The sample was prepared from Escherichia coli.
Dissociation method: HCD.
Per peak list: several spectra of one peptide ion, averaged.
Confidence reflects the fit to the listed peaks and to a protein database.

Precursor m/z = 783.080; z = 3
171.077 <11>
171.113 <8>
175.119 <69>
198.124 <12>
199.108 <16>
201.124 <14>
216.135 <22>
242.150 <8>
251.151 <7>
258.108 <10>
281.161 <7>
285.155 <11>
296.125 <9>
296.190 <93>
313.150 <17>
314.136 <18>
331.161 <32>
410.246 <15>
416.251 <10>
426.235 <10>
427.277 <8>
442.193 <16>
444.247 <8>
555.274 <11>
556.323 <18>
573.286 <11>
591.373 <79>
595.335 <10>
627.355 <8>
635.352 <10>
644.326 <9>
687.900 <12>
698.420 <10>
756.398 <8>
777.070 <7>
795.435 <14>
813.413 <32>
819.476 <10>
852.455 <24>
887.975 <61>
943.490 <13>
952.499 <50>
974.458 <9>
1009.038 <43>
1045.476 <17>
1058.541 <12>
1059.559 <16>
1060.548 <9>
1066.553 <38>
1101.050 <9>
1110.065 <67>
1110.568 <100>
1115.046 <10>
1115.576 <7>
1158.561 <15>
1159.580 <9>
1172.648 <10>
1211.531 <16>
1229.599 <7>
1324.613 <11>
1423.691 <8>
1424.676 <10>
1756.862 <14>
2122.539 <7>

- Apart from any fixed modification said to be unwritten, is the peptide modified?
  No.

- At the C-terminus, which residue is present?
  R, that is, arginine.

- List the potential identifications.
  KSDLEANSEALIQEIDFLRR - 99%

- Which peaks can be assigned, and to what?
  175.12	y(1)+
198.12	b(2)-H2O+
199.11	b(2)-NH3+
216.14	b(2)+
242.15	internal IQ
258.11	internal QE
296.19	y(4)++
313.15	b(3)-H2O+
314.14	b(3)-NH3+
331.16	b(3)+
410.25	y(6)++
416.25	a(4)+
426.24	b(4)-H2O+
427.28	y(3)-NH3+
444.25	b(4)+
555.27	b(5)-H2O+
573.29	b(5)+
591.37	y(4)+
595.34	y(9)++
644.33	b(6)+
777.07	p-H2O+++
795.44	y(13)++
819.48	y(6)+
852.46	y(14)++
887.98	y(15)++
1045.48	b(10)+
1059.56	y(8)-NH3+
1060.55	y(8)-NH3+ isotope
1066.55	y(18)++
1101.05	y(19)-H2O++
1110.07	y(19)++
1110.57	y(19)++ isotope
1158.56	b(11)+
1159.58	b(11)+ isotope
1172.65	y(9)-NH3+
1756.86	b(16)+

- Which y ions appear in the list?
  y1, y4, y6, y9, y13, y14, y15, y18 and y19.

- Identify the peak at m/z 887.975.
  Assignment for m/z 887.975: y(15)++, i.e. the last 15 residues (ANSEALIQEIDFLRR), charge 2+.

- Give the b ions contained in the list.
  b2, b3, b4, b5, b6, b10, b11 and b16.